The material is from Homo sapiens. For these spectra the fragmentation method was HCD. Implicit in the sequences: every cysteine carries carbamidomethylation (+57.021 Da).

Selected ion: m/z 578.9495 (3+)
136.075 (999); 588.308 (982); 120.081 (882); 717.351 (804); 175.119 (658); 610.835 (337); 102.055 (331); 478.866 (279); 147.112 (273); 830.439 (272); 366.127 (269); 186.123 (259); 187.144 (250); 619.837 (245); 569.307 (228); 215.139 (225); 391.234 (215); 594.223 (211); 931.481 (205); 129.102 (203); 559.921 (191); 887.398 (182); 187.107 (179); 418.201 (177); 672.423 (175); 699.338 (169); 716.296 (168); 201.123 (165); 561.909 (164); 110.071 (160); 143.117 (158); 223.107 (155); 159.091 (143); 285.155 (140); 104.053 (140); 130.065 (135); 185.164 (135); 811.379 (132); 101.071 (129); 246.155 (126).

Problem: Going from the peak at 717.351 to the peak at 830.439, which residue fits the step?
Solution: gap=113.088; residue=leucine or isoleucine (L/I); residue mass=113.084

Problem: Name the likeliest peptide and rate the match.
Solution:
1. YSDMPPLTLEGIQDR - firm

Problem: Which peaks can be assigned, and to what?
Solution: 175.12: y1, 418.20: y3, 588.31: y5, 717.35: y6, 830.44: y7, 931.48: y8, 619.84: y11^2+, 366.13: b3, 594.22: b5, 699.34: y6-H2O, 610.84: y11-H2O^2+, 887.40: b8-H2O, 223.11: a2, 187.14: int. LT-CO, 215.14: int. LT, 101.07: Q immonium, 102.06: E immonium, 104.05: M immonium, 136.08: Y immonium